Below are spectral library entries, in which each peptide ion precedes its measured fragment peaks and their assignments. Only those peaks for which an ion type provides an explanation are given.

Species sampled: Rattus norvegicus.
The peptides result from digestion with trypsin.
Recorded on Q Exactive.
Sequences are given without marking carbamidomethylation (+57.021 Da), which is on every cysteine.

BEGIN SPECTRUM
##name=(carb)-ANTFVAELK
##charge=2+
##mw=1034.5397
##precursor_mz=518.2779
│ peak_mz │ Int. (%) │ Ion │
│ 72.08 │ 11 │ immonium V │
│ 74.06 │ 5 │ immonium T │
│ 84.04 │ 34 │ immonium E-H2O │
│ 86.10 │ 46 │ immonium L/I │
│ 87.06 │ 82 │ a1 │
│ 102.06 │ 19 │ immonium E │
│ 115.05 │ 62 │ b1 │
│ 120.08 │ 100 │ immonium F │
│ 129.10 │ 32 │ y1-H2O │
│ 130.09 │ 20 │ y1-NH3 │
│ 147.11 │ 36 │ y1 │
│ 171.11 │ 7 │ int VA │
│ 188.10 │ 8 │ int NT-CO │
│ 198.09 │ 6 │ int NT-H2O │
│ 201.09 │ 8 │ int AE │
│ 216.10 │ 5 │ int NT │
│ 219.15 │ 5 │ int FV-CO │
│ 221.13 │ 5 │ int TF-CO │
│ 229.09 │ 18 │ b2 │
│ 231.11 │ 28 │ int TF-H2O │
│ 242.19 │ 8 │ y2-H2O │
│ 247.14 │ 7 │ int FV │
│ 249.12 │ 14 │ int TF │
│ 260.20 │ 52 │ y2 │
│ 300.15 │ 13 │ int VAE │
│ 302.14 │ 4 │ a3 │
│ 312.13 │ 24 │ b3-H2O │
│ 318.18 │ 11 │ int FVA │
│ 330.14 │ 11 │ b3 │
│ 371.23 │ 18 │ y3-H2O │
│ 389.24 │ 16 │ y3 │
│ 447.23 │ 9 │ int FVAE │
│ 459.20 │ 9 │ b4-H2O │
│ 460.28 │ 52 │ y4 │
│ 559.34 │ 64 │ y5 │
│ 706.41 │ 48 │ y6 │
│ 807.46 │ 28 │ y7 │
│ 903.49 │ 26 │ y8-H2O │
END SPECTRUM
Match confidence: 90%

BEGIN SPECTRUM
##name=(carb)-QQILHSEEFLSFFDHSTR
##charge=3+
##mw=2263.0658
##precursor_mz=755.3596
│ peak_mz │ Int. (%) │ Ion │
│ 172.07 │ 17 │ b1 │
│ 175.12 │ 6 │ y1 │
│ 201.12 │ 3 │ int LS │
│ 207.11 │ 5 │ int SF-CO │
│ 214.15 │ 3 │ int QI-CO │
│ 225.10 │ 4 │ int HS │
│ 235.11 │ 4 │ int SF │
│ 242.15 │ 3 │ int QI │
│ 276.17 │ 4 │ y2 │
│ 283.10 │ 10 │ b2-NH3 │
│ 300.13 │ 19 │ b2 │
│ 346.13 │ 3 │ int SEE │
│ 363.20 │ 12 │ y3 │
│ 381.68 │ 8 │ y6++ │
│ 413.21 │ 8 │ b3 │
│ 455.21 │ 7 │ y7++ │
│ 483.24 │ 3 │ y4-NH3 │
│ 500.26 │ 63 │ y4 │
│ 615.28 │ 27 │ y5 │
│ 646.33 │ 3 │ b5-NH3 │
│ 663.36 │ 4 │ b5 │
│ 744.34 │ 5 │ y6-H2O │
│ 762.35 │ 44 │ y6 │
│ 801.36 │ 5 │ y13++ │
│ 861.39 │ 9 │ y14-NH3++ │
│ 879.43 │ 7 │ b7 │
│ 909.42 │ 40 │ y7 │
│ 979.43 │ 5 │ y8-NH3 │
│ 991.45 │ 11 │ b8-NH3 │
│ 996.45 │ 100 │ y8 │
│ 1008.47 │ 45 │ b8 │
│ 1109.53 │ 21 │ y9 │
│ 1138.51 │ 9 │ b9-NH3 │
│ 1155.53 │ 25 │ b9 │
│ 1256.61 │ 9 │ y10 │
│ 1337.62 │ 5 │ b11-H2O │
│ 1514.69 │ 3 │ y12 │
│ 1601.71 │ 17 │ y13 │
│ 1738.77 │ 41 │ y14 │
END SPECTRUM
Match confidence: 90%